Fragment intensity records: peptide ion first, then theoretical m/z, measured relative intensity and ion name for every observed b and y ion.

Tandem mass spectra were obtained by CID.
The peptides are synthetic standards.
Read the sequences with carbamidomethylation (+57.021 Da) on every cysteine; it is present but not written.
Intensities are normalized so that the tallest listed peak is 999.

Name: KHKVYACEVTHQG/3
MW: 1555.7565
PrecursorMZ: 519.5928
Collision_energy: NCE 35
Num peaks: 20
204.098 20 y2
266.161 20 b2
341.157 20 y3
364.216 20 b6++
415.677 30 y7++
442.204 60 y4
444.231 60 b7++
493.325 20 b4
508.753 210 b8++
541.273 30 y5
558.287 40 b9++
646.309 50 y11++
670.315 60 y6
677.340 220 b11++
714.838 999 y12++
727.425 30 b6
741.370 20 b12++
830.346 20 y7
1064.447 10 y9
1163.515 20 y10

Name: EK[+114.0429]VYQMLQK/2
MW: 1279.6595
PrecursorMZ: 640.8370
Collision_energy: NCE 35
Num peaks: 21
260.152 20 y4++
275.171 160 y2
372.188 140 b2
381.693 20 b5++
388.255 240 y3
405.713 20 y6++
447.213 20 b6++
455.247 20 y7++
471.256 160 b3
503.755 40 b7++
519.296 559 y4
567.784 40 b8++
576.316 140 y8++
634.320 40 b4
647.354 240 y5
762.378 50 b5
810.418 999 y6
893.419 40 b6
909.486 919 y7
1006.503 80 b7
1134.561 110 b8

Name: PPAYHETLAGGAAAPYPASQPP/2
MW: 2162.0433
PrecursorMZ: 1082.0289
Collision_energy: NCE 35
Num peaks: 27
429.213 60 b4
596.304 140 y6
618.804 20 b13++
654.323 40 b14++
784.381 30 b16++
856.420 300 y8
868.426 140 b18++
909.446 70 b8
911.942 50 b19++
927.457 170 y9
975.971 999 b20++
980.484 80 b9
998.494 50 y10
1024.497 350 b21++
1033.503 50 y21++
1037.505 30 b10
1094.526 10 b11
1165.564 120 b12
1183.574 70 y13
1236.601 310 b13
1254.611 10 y14
1307.638 799 b14
1404.691 20 b15
1567.754 290 b16
1735.844 80 b18
1822.876 40 b19
1950.934 290 b20

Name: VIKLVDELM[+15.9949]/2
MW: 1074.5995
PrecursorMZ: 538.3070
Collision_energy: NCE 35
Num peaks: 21
166.053 160 y1
213.160 180 b2
277.207 80 b5++
279.137 340 y2
334.721 20 b6++
341.255 190 b3
399.242 40 b7++
408.180 160 y3
432.231 30 y7++
454.339 180 b4
455.784 180 b8++
488.773 170 y8++
523.207 889 y4
553.407 999 b5
622.275 190 y5
668.434 779 b6
735.359 440 y6
797.477 340 b7
863.454 679 y7
910.561 689 b8
976.538 20 y8

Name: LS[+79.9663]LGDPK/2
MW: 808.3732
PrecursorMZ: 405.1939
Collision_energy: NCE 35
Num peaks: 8
147.113 40 y1
244.166 999 y2
281.090 130 b2
348.652 70 y6++
451.195 50 b4
529.298 250 y5
566.222 370 b5
696.296 210 y6

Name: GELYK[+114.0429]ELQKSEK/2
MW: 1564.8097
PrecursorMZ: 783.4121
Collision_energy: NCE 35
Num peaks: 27
276.155 60 y2
300.155 90 b3
363.187 240 y3
417.703 40 b6++
463.219 60 b4
474.245 30 b7++
491.282 290 y4
538.275 20 b8++
552.306 210 y8++
602.322 120 b9++
619.341 200 y5
633.838 509 y9++
645.838 50 b10++
690.380 999 y10++
705.357 220 b5
710.359 80 b11++
732.425 310 y6
754.901 140 y11++
834.399 140 b6
861.468 450 y7
947.483 230 b7
1075.542 300 b8
1103.605 390 y8
1203.637 140 b9
1266.669 130 y9
1290.669 100 b10
1419.711 210 b11

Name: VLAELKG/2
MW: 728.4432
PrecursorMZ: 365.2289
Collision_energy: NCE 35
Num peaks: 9
213.160 410 b2
284.197 40 b3
317.218 40 y3
327.713 110 b6++
413.239 30 b4
446.261 50 y4
517.298 999 y5
526.324 20 b5
630.382 50 y6

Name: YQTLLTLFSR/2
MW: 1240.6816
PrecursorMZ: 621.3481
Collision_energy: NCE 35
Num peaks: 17
262.151 60 y2
292.129 340 b2
368.721 20 y6++
393.177 90 b3
409.219 190 y3
425.263 10 y7++
475.787 20 y8++
506.261 90 b4
522.303 210 y4
539.816 60 y9++
720.393 60 b6
736.435 400 y6
833.477 60 b7
849.519 250 y7
950.567 999 y8
980.545 30 b8
1067.577 10 b9

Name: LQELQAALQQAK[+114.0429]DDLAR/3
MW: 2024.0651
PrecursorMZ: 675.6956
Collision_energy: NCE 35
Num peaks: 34
242.150 190 b2
246.156 30 y2
359.240 50 y3
371.193 150 b3
416.220 50 y6++
451.738 60 y7++
474.267 60 y4
484.277 70 b4
515.767 60 y8++
579.797 80 y9++
589.294 120 y5
612.335 60 b5
636.339 280 y10++
683.372 20 b6
707.376 270 y12++
718.896 40 b12++
754.409 80 b7
771.405 180 y13++
776.410 10 b13++
827.947 529 y14++
831.432 80 y6
833.923 20 b14++
867.493 40 b8
890.465 10 b15++
892.469 999 y15++
902.469 80 y7
925.984 10 b16++
956.498 30 y16++
995.552 30 b9
1030.528 50 y8
1123.611 10 b10
1158.586 30 y9
1194.648 10 b11
1271.670 10 y10